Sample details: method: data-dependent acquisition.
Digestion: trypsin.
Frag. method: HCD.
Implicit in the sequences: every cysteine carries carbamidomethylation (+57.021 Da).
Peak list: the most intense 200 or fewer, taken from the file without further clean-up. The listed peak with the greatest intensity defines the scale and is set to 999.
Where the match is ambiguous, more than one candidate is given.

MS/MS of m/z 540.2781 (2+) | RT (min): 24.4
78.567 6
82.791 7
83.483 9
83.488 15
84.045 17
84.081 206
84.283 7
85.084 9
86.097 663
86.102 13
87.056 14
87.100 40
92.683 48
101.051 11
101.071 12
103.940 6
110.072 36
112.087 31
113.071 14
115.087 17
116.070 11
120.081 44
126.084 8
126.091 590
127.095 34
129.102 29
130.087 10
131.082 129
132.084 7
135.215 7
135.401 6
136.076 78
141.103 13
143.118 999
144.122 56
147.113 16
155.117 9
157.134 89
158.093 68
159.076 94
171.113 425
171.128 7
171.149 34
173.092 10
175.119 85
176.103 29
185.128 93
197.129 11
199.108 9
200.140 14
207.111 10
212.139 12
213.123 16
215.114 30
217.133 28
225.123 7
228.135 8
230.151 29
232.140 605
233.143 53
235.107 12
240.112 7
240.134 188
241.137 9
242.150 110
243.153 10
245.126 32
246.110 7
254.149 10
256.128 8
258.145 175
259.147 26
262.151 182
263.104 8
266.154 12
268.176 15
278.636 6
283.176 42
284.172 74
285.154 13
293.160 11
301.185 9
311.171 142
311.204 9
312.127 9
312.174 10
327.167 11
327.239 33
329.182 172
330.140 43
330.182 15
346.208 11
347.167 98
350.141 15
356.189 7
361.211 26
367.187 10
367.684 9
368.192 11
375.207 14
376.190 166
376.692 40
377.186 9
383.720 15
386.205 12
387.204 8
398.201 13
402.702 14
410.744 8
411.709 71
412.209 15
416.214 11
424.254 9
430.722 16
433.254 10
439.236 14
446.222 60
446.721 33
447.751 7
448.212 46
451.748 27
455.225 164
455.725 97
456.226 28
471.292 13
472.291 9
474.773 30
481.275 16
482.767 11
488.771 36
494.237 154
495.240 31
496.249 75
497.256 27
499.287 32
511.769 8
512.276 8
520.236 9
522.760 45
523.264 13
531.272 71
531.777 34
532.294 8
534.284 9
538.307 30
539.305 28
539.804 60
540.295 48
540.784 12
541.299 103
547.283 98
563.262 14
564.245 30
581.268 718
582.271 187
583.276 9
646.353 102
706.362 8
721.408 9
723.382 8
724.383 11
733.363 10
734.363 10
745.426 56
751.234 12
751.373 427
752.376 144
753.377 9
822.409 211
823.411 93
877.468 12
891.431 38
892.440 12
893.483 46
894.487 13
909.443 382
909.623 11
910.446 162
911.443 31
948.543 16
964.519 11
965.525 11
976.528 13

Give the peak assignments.
- y1 +R, 175.12
- y2 +G, 232.14
- y3 +D, 347.17
- y4 +F, 494.24
- y5 +S, 581.27
- y6 +K(ac), 751.37
- y6^2+, 376.19
- y7 +A, 822.41
- y7^2+, 411.71
- y8 +S, 909.44
- y8^2+, 455.23
- y9^2+ +L, 511.77
- b2 +GL, 171.11
- b3 +S, 258.15
- b4 +A, 329.18
- b5 +K(ac), 499.29
- y1-NH3, 158.09
- y2-NH3, 215.11
- y3-NH3, 330.14
- y5-H2O, 563.26
- y5-NH3, 564.25
- y6-H2O, 733.36
- y6-H2O^2+, 367.19
- y7-H2O^2+, 402.70
- y8-H2O, 891.43
- y8-H2O^2+, 446.22
- b3-H2O, 240.13
- b4-H2O, 311.17
- b5-H2O, 481.28
- b6-NH3^2+, 285.15
- a2, 143.12
- a3, 230.15
- a4, 301.19
- a5, 471.29
- prec-H2O^2+, 531.27
- internal-SA-CO, 131.08
- internal-SA, 159.08
- internal-SF-CO, 207.11
- internal-SF, 235.11
- internal-AK(ac), 242.15
- internal-FD, 263.10
- internal-SAK(ac)S, 416.21
- immonium L/I, 86.10
- immonium R-NH3, 112.09
- immonium F, 120.08
- immonium K(ac)-NH3, 126.09
- immonium L/I M+1, 87.10
- immonium K(ac)-NH3 M+1, 127.10
- internal-SA-CO M+1, 132.08
- a2 M+1, 144.12
- y2 M+1, 233.14
- b3-H2O M+1, 241.14
- internal-AK(ac) M+1, 243.15
- b3 M+1, 259.15
- b4-H2O M+1, 312.17
- b4 M+1, 330.18
- y6^2+ M+1, 376.69
- y7^2+ M+1, 412.21
- y8-H2O^2+ M+1, 446.72
- y8^2+ M+1, 455.73
- y8^2+ M+2, 456.23
- y4 M+1, 495.24
- y9^2+ M+1, 512.28
- prec-H2O^2+ M+1, 531.78
- y5 M+1, 582.27
- y5 M+2, 583.28
- y6 M+1, 752.38
- y6 M+2, 753.38
- y7 M+1, 823.41
- y8-H2O M+1, 892.44
- y8 M+1, 910.45
- y8 M+2, 911.44

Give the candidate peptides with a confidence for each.
GLSAK(ac)SFDGR
Certainty: 90%

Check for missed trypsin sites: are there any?
There are none.

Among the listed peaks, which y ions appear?
y1, y2, y3, y4, y5, y6, y7, y8 and y9.